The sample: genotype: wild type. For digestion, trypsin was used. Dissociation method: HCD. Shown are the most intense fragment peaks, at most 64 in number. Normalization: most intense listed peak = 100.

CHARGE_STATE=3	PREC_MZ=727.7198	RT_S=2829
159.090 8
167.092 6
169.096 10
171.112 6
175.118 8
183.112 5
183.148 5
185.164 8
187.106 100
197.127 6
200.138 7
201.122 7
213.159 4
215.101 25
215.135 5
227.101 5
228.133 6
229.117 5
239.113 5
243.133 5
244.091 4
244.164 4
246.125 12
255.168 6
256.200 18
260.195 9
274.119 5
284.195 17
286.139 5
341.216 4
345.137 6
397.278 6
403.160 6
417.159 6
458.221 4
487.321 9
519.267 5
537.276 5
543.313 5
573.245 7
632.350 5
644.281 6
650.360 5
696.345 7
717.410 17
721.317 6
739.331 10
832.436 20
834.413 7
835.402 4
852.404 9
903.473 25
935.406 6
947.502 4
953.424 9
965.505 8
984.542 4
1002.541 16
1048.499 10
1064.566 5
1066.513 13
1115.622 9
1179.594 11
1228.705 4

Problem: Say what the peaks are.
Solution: 260.20 (y2 +LK); 487.32 (y4 +NL); 244.16 (y4^2); 717.41 (y6 +TE); 832.44 (y7 +D); 903.47 (y8 +A); 1002.54 (y9 +V); 1115.62 (y10 +I); 1228.71 (y11 +L); 215.10 (b2 +DV); 417.16 (b4 +SD); 953.42 (b9); 1066.51 (b10 +L); 1179.59 (b11 +I); 1048.50 (b10-H2O); 187.11 (a2); 171.11 (internal LG); 185.16 (internal IV-CO); 200.14 (internal NL-CO); 201.12 (internal DL-CO); 213.16 (internal IV); 228.13 (internal NL); 229.12 (internal DL); 239.11 (internal HT); 244.09 (internal EN); 284.20 (internal IVA); 286.14 (internal DLG); 341.22 (internal NLL); 345.14 (internal TEN); 397.28 (internal LIVA); 458.22 (internal TENL)

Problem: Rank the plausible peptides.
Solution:
- DVSDLGQHTLIVADTENLLK, probability 0.99

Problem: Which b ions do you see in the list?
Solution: b2, b4, b9, b10 and b11.

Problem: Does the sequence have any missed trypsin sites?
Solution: Count: 0.

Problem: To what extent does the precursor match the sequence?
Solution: Compared with the calculated m/z (727.7181), the error amounts to +2.3 ppm.

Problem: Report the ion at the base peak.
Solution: Peak at m/z 187.106, assigned a2: the first 2 residues (DV), charge 1+, minus CO.